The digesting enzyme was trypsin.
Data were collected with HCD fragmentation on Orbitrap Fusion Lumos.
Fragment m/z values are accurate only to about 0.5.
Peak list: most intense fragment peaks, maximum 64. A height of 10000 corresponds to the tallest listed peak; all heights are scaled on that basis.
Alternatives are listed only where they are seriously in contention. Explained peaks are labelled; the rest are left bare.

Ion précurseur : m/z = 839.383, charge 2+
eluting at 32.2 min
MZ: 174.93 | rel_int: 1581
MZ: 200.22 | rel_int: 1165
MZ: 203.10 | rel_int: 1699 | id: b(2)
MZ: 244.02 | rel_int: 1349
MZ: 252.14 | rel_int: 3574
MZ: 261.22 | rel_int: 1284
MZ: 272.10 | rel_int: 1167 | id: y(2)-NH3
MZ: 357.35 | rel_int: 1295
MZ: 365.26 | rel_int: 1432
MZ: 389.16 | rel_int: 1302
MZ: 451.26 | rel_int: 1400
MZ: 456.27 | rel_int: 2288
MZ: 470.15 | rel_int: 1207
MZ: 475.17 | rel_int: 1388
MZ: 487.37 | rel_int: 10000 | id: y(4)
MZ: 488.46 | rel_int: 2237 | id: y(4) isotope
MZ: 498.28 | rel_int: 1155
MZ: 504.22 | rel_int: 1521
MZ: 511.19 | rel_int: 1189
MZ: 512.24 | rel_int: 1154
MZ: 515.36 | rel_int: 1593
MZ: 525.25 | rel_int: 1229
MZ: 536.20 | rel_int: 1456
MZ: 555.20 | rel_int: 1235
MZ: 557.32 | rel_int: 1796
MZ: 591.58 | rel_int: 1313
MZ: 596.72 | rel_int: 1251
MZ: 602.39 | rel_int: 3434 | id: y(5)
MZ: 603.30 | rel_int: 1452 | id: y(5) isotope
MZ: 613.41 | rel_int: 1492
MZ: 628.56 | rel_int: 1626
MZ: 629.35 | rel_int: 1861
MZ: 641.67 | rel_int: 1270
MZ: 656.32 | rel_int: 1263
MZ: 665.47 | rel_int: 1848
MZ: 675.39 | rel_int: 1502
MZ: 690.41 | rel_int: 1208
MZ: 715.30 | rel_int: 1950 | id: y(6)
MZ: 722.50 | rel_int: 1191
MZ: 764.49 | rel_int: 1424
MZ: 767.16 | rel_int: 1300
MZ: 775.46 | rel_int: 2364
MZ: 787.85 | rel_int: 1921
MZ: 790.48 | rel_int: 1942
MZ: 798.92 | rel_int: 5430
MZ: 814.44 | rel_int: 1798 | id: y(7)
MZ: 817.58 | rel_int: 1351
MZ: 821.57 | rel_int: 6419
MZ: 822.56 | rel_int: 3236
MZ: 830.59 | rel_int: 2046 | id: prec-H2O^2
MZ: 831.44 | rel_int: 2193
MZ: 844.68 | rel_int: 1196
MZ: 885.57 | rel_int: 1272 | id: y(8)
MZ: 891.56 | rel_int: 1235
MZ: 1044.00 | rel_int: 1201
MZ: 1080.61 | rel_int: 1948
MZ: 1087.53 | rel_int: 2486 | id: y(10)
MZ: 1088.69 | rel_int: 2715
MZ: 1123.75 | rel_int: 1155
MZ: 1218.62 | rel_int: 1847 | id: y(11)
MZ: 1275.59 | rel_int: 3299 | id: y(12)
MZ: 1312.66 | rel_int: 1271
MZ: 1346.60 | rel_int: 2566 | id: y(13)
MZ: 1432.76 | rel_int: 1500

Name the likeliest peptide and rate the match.
- AMEAGMDSAVLDPTNR, 99%

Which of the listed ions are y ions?
y4, y5, y6, y7, y8, y10, y11, y12 and y13.